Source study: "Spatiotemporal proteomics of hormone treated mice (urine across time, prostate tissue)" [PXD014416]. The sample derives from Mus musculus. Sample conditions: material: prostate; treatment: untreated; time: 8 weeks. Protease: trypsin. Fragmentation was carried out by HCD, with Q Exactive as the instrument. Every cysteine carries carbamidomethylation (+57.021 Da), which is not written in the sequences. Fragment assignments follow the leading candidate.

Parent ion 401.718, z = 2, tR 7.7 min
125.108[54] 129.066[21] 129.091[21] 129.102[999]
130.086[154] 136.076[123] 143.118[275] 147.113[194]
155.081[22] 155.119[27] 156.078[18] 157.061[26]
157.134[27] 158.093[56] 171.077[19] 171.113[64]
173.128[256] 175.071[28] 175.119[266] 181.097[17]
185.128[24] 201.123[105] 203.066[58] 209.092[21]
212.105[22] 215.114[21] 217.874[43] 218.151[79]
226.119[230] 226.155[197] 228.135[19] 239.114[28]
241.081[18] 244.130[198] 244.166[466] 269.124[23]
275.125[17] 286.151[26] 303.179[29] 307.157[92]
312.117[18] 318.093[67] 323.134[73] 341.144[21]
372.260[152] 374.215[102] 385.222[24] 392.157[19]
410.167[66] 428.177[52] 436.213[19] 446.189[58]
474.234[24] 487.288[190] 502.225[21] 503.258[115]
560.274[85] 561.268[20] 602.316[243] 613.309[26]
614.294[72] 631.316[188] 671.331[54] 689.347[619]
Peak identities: 147.113 (y1), 244.166 (y2), 372.260 (y3), 487.288 (y4), 602.316 (y5), 689.347 (y6), 201.123 (b2), 129.102 (y1-H2O), 130.086 (y1-NH3), 226.155 (y2-H2O), 671.331 (y6-H2O), 173.128 (a2), 318.093 (internal-SDD), 446.189 (internal-SDDK)
Top candidate: LSDDKPK
Match probability: 99%
Other possibilities: none in contention
Elemental formula: C34H59N9O13
Calculated monoisotopic mass: 801.4232 Da
Bonds covered: 6 of 6
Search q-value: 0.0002
Protein's organism: Mus musculus
Observed mass: 801.421 Da